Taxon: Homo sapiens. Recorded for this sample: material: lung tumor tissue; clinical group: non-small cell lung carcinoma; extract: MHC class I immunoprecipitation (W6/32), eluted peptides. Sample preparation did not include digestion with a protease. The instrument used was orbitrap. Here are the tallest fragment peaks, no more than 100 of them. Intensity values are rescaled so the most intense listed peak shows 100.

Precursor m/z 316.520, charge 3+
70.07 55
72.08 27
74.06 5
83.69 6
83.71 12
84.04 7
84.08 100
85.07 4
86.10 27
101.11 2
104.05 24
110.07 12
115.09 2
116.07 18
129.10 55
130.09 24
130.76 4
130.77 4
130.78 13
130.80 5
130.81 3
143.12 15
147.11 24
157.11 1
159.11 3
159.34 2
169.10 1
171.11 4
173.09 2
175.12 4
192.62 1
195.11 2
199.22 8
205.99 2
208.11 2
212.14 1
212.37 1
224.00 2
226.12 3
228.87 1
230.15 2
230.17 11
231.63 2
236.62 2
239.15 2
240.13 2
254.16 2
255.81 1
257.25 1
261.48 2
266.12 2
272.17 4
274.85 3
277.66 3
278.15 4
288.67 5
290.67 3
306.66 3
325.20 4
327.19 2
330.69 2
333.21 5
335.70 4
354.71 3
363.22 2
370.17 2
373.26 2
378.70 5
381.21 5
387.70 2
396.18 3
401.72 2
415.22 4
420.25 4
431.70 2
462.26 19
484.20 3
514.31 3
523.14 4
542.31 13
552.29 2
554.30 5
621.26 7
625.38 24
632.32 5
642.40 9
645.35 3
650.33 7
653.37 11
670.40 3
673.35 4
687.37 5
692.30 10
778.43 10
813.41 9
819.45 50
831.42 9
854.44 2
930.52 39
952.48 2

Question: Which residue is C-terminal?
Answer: Lysine, i.e. K.

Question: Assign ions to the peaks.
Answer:
mz,ion
84.08,K-NH3 immonium
129.10,y1-H2O
819.45,y8
72.08,V immonium
104.05,M immonium
130.09,y1-NH3
147.11,y1
653.37,b7-NH3
642.40,a7
554.30,b6-NH3
74.06,y1²⁺
278.15,y2
335.70,b7²⁺
277.66,b6-NH3²⁺
670.40,b7
514.31,b5
101.11,a1
327.19,b7-NH3²⁺
401.72,y8-NH3²⁺
230.15,b2
212.14,b2-H2O

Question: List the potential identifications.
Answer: KTRAGGVMK
Confidence in the match: confident, 98%
Close rivals: nothing close

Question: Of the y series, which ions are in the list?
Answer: y1, y2 and y8.

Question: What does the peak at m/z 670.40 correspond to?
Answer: m/z 670.40 is b7: the first 7 residues (KTRAGGV), charge 1+.